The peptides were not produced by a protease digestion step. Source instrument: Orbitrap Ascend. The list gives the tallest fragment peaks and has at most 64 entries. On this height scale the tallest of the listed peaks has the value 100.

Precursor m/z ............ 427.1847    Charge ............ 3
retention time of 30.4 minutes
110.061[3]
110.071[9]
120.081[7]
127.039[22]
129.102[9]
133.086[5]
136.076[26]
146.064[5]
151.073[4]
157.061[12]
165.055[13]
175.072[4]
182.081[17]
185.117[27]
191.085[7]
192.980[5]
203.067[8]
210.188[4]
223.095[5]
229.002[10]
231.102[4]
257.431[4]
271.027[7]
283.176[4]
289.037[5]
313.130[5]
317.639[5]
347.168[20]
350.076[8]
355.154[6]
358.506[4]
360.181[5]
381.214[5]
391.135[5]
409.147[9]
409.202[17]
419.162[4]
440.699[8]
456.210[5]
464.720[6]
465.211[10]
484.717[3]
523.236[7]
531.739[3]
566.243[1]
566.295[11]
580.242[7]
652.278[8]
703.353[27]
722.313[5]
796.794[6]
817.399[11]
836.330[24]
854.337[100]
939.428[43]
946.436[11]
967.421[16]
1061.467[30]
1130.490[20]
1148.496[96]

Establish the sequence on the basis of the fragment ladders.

Precursor: m/z 427.1847; charge: 3+; neutral mass: 1278.532 Da.

y series (read from the C-terminus; start 19.018, water plus a proton):
y1 182.081: +163.063 = Y
y(n) 566.295: +384.214 = a stretch of undetermined residues
y(n) 703.353: +137.058 = H
y(n) 817.399: +114.046 = N
y(n) 946.436: +129.037 = E
y(n) 1061.467: +115.031 = D
y(n) 1148.496: +87.029 = S
What is left from the last y ion to MH+: 131.04 = M

From these steps alone: MSDENH[384.214]Y.

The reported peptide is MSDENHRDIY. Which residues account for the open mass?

- RDI: calculated 384.212, observed 384.214
Whole peptide: calculated 1278.530 Da, measured 1278.532.

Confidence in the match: 0.99
Ion assignments: 110.071 imm H; 136.076 imm Y; 182.081 y1; 191.085 a2; 409.202 y6++; 464.720 y7-H2O++; 465.211 y7-NH3++; 523.236 int. NHRD; 566.243 y9-NH3++; 566.295 y4; 703.353 y5; 817.399 y6; 946.436 y7; 1061.467 y8; 1130.490 y9-H2O; 1148.496 y9